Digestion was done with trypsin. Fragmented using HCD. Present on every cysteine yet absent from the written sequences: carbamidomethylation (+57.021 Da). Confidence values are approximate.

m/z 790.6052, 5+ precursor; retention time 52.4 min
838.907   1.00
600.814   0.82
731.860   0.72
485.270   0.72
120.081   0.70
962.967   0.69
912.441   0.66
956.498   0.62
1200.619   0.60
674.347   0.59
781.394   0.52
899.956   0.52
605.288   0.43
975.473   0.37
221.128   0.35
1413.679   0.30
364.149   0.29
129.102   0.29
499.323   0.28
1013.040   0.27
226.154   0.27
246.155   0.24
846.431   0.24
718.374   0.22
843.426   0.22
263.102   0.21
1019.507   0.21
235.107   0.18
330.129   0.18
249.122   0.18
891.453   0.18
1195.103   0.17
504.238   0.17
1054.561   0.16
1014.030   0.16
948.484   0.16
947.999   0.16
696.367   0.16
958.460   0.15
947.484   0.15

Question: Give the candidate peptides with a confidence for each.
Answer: KGEGLPNFDNNNIKGSLIITFDVDFPKEQLTEEAR, 99%

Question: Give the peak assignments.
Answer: 246.155 -> y_2+ +AR | 504.238 -> y_4+ +EE | 605.288 -> y_5+ +T | 718.374 -> y_6+ +L | 846.431 -> y_7+ +Q | 975.473 -> y_8+ +E | 1200.619 -> y_10+ +PK | 600.814 -> y_10++ | 674.347 -> y_11++ +F | 731.860 -> y_12++ +D | 781.394 -> y_13++ +V | 838.907 -> y_14++ +D | 912.441 -> y_15++ +F | 962.967 -> y_16++ +T | 1019.507 -> y_17++ +I | 485.270 -> b_5+ | 696.367 -> b_7+ +PN | 843.426 -> b_8+ +F | 958.460 -> b_9+ +D | 1413.679 -> b_13+ | 899.956 -> b_17++ | 956.498 -> b_18++ +I | 1013.040 -> b_19++ +I | 947.484 -> b_18-H2O++ | 1054.561 -> b_20-H2O++ | 221.128 -> TF-CO internal | 226.154 -> PK internal | 235.107 -> FD-CO internal | 249.122 -> TF internal | 263.102 -> FD internal | 330.129 -> DVD internal | 364.149 -> TFD internal | 120.081 -> imm(F)

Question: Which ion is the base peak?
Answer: The identity of the m/z 838.907 peak is y_14++: the last 14 residues (DVDFPKEQLTEEAR), charge 2+.